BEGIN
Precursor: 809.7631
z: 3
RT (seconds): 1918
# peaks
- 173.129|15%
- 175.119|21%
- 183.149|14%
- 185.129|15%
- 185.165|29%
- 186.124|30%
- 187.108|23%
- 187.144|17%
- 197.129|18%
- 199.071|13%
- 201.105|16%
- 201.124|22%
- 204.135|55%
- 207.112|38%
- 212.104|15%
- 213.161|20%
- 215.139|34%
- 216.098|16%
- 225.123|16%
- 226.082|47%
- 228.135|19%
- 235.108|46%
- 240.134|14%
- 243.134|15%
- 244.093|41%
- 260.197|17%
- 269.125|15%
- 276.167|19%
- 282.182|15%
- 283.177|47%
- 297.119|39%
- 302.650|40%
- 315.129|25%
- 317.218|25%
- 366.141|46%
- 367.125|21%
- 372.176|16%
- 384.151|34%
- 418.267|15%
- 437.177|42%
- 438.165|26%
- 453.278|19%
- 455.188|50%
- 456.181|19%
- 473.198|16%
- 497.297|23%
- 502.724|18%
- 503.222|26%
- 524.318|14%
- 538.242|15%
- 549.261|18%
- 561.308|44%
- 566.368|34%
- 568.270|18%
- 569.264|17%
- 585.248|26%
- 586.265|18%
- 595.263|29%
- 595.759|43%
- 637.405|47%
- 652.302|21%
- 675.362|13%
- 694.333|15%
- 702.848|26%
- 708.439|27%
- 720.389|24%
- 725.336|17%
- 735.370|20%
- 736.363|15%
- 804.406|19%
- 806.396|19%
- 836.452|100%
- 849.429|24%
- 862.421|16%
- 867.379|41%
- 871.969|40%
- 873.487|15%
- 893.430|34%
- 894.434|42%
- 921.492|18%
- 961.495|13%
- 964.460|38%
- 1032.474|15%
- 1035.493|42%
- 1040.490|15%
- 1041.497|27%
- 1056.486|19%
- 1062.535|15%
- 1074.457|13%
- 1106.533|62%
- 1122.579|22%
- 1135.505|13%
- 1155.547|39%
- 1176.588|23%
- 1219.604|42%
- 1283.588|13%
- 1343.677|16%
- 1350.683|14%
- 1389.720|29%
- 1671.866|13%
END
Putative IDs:
1) ENASAIVAPGKGLLAADESTNTIGK (high, 99%)
Mods: none
Monoisotopic mass: 2426.2653 Da
Mass error: +0.9 ppm
Bonds covered: 16 of 24
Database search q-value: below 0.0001
Observed mass: 2426.267 Da
Order not fixed by the main ion series: E1-N2, S4-A5, P9-K11, G12-L13, S19-N21, G24-K25
Fragment annotation: 836.452 -> y(17)++, 1106.533 -> y(11)+, 204.135 -> y(2)+, 455.188 -> b(5)-H2O+, 226.082 -> b(2)-H2O+, 283.177 -> int(PGK), 1035.493 -> y(10)+, 1219.604 -> y(12)+, 244.093 -> b(2)+, 871.969 -> y(18)++, 297.119 -> b(3)-H2O+, 964.460 -> y(9)+, 384.151 -> b(4)-H2O+, 566.368 -> int(PGKGLL), 893.430 -> b(10)-NH3+, 186.124 -> y(2)-H2O+, 1389.720 -> y(14)+, 317.218 -> y(3)+, 315.129 -> b(3)+, 720.389 -> y(7)+, 849.429 -> y(8)+, 187.108 -> y(2)-NH3+, 201.124 -> y(4)-NH3++, 453.278 -> int(PGKGL), 921.492 -> y(19)++, 568.270 -> b(6)-H2O+, 216.098 -> a(2)+, 473.198 -> b(5)+, 418.267 -> y(4)+

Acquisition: Sample origin: Echinococcus multilocularis. Recorded for this sample: material: metacestode vesicle tissue; method: nanoLC C18, Q Exactive, data-dependent label-free. The protein sample was treated with trypsin for digestion. Tandem mass spectra were obtained by HCD.